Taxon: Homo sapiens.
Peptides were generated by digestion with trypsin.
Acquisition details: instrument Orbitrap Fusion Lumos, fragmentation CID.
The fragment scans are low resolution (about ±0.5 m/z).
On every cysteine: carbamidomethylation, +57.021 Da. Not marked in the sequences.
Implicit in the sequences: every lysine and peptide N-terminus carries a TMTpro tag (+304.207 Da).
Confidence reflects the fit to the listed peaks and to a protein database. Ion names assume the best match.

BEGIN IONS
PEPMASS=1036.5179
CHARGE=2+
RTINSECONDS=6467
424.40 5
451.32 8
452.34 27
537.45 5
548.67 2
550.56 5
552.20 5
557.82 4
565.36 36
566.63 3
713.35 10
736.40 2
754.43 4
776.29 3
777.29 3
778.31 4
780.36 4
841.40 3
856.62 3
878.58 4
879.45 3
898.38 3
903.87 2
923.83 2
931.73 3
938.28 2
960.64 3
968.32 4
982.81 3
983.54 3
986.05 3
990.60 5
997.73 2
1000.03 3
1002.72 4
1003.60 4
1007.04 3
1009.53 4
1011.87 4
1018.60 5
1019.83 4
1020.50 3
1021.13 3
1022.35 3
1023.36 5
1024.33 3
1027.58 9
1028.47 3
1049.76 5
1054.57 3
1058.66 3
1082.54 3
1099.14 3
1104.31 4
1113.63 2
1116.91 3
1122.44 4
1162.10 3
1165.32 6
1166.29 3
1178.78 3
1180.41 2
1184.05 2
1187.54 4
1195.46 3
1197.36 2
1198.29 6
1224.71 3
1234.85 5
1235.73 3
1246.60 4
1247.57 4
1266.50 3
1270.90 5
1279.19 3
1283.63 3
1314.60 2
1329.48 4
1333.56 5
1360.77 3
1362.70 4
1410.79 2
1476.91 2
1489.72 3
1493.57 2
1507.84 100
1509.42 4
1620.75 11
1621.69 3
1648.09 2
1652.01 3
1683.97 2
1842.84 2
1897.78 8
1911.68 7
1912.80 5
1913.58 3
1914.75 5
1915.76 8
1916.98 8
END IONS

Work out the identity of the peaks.
552.20 y4
780.36 y6
968.32 y8
1195.46 y10
1266.50 y11
1507.84 y14
1620.75 y15
452.34 b1
565.36 b2
990.60 b7
1897.78 b15
1489.72 y14-18
537.45 a2
1027.58 precursor-18(2+)
1621.69 y15 isotope

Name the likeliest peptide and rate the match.
* FIPGSALNGMVEMMDR, probability 99%

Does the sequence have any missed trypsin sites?
No missed cleavages.